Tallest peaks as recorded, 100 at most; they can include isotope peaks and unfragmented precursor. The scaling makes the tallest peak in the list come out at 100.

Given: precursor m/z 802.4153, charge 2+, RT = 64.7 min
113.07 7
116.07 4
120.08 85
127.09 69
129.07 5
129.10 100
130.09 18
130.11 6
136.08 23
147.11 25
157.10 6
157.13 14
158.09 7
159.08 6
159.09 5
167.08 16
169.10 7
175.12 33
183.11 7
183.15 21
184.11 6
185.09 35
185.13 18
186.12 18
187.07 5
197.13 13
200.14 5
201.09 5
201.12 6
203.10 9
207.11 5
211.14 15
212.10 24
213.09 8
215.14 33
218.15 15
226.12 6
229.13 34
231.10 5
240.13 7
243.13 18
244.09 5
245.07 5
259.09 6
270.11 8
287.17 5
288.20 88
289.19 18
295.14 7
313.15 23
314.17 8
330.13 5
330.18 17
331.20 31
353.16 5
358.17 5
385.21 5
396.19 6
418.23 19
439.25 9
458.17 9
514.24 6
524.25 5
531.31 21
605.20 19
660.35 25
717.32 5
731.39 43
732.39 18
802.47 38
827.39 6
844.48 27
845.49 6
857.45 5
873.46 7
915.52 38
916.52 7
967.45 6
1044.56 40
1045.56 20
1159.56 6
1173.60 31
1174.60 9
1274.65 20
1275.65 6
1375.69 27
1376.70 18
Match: GKTTEEARAELEAAK
Probability correct: 0.99
Modified residues: none
Calculated monoisotopic mass: 1602.8213 Da
Precursor error: -3.3 ppm
Explained intensity: 23%
From protein: Glucose-6-phosphate isomerase (DPMN_173383, A0A9D4E2K9)
Observed mass: 1602.816 Da
Order not shown by the fragments: G1-K2, T4-R8
Peak assignments:
| m/z | ion |
|---|---|
| 129.10 | y1-H2O |
| 731.39 | y7 |
| 660.35 | y6 |
| 147.11 | y1 |
| 531.31 | y5 |
| 418.23 | y4 |
| 186.12 | b2 |
| 130.09 | y1-NH3 |
| 732.39 | y7 isotope |
| 289.19 | y3 |
| 218.15 | y2 |
| 169.10 | b2-NH3 |
| 130.11 | y1-H2O isotope |
| 201.12 | y2-NH3 |
| 200.14 | y2-H2O |
| 287.17 | b3 |

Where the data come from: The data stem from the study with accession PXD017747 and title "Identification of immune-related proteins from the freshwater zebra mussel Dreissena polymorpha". The origin of the sample is Dreissena polymorpha. The enzyme used for digestion was trypsin. Analysis was carried out on Q Exactive HF.